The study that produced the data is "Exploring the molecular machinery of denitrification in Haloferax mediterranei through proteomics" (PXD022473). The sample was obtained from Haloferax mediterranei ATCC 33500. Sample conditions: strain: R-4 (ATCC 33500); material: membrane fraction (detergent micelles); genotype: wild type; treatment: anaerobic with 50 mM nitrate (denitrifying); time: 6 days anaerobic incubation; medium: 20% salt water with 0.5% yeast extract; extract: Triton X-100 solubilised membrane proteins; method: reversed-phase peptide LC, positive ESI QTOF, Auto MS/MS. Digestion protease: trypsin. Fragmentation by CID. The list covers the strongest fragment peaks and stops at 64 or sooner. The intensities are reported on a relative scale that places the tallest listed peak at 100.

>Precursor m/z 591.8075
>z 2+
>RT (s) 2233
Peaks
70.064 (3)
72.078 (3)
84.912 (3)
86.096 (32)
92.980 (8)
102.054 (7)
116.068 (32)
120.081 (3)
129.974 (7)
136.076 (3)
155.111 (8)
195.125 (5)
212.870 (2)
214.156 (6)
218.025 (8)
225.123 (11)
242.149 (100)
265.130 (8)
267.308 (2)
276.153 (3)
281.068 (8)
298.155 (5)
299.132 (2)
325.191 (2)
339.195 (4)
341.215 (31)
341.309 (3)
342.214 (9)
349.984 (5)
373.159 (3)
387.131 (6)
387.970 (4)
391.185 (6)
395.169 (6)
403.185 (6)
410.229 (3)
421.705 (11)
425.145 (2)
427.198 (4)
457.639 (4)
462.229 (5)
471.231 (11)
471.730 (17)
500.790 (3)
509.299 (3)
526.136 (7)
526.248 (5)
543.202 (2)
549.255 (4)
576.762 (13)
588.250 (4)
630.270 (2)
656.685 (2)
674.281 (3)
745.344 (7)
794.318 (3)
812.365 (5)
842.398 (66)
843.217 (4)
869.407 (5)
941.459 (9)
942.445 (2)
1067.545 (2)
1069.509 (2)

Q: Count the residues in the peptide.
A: 11 residues long.

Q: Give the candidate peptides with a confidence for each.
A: IQVPASARDEP [very high, 99%]

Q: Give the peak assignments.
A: imm P = 70.064, imm V = 72.078, imm L/I = 86.096, imm E = 102.054, y1 = 116.068, a2 = 214.156, b2-NH3 = 225.123, b2 = 242.149, b3 = 341.215, y8(2+) = 421.705, y9-H2O(2+) = 462.229, y9(2+) = 471.231, b5 = 509.299, y10-H2O(2+) = 526.248, y7 = 745.344, y8 = 842.398, y9 = 941.459, b10 = 1067.545, y10 = 1069.509

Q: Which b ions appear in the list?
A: b2, b3, b5 and b10.